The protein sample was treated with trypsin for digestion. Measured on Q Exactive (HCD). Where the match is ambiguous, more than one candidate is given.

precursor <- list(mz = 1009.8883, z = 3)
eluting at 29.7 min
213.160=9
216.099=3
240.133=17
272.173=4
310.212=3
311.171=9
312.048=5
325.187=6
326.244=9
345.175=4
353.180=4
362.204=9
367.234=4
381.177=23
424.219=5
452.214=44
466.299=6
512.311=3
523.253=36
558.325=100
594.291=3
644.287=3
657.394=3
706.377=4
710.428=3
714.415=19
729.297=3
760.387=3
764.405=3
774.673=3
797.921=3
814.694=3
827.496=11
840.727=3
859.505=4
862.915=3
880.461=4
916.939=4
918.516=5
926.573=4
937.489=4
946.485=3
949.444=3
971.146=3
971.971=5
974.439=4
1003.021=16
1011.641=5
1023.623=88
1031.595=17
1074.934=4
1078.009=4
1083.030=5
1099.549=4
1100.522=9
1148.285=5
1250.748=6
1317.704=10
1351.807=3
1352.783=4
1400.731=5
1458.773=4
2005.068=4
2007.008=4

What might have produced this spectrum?
VIIAGAGGAAHLPGMAASMTNLPVLGVPVQSK (confidence 99%)

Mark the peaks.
{"213.160": "b2", "216.099": "internal TN", "310.212": "internal LPV", "325.187": "internal NLP", "326.244": "b3", "345.175": "y3-17", "362.204": "y3", "367.234": "internal PVLG", "512.311": "y10^2", "558.325": "y5", "657.394": "y6", "710.428": "b9", "714.415": "y7", "764.405": "b18-18^2", "827.496": "y8", "880.461": "b20-18^2", "918.516": "b11", "926.573": "y9", "937.489": "b21-18^2", "946.485": "b21^2", "1003.021": "b22^2", "1023.623": "y10", "1031.595": "b12", "1250.748": "y12", "1351.807": "y13", "1458.773": "b17", "2005.068": "b22"}

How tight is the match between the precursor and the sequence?
The calculated value is m/z 1009.8876, and the resulting error is +0.7 ppm.